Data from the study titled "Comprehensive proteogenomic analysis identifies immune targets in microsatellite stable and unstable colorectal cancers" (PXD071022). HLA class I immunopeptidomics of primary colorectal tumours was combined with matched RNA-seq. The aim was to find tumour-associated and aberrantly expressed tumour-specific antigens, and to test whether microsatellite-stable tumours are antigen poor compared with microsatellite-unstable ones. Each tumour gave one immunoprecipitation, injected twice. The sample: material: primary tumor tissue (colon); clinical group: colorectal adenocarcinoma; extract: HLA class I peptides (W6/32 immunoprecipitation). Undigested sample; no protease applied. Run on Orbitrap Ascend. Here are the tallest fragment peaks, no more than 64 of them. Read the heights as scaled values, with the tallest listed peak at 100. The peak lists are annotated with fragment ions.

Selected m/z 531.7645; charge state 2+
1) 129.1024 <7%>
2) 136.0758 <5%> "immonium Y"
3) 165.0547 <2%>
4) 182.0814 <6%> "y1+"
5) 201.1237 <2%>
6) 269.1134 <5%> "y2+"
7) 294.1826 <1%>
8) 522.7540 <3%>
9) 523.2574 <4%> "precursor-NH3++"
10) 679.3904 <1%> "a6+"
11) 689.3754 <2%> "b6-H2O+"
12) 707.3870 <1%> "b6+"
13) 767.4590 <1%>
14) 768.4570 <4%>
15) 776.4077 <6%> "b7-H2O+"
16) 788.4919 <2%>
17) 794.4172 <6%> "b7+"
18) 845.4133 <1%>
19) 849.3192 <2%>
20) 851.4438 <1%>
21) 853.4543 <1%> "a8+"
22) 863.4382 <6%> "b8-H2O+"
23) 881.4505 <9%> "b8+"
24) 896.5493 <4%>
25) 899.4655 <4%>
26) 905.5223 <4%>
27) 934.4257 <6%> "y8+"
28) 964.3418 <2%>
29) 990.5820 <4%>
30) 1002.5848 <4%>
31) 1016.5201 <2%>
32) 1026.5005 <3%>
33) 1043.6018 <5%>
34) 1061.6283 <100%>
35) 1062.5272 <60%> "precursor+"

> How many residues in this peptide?
It contains 9 residues.

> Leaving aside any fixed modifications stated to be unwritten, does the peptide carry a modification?
Modifications to report: none.

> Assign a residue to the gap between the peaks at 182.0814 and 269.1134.
Observed difference: 87.0320. Matching residue: serine (S). Residue mass: 87.0320.

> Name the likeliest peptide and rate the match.
KSRSFTSSY
Certainty: 0.99

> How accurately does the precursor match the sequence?
The error is +0.3 ppm relative to the theoretical m/z of 531.7644.

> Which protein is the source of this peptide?
cGMP-inhibited 3',5'-cyclic phosphodiesterase 3A (PDE3A, Q14432), residues 489 to 497.

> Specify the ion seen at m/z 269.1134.
The signal at m/z 269.1134 corresponds to y2+, namely the last 2 residues (SY), charge 1+.

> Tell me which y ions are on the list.
y1, y2 and y8.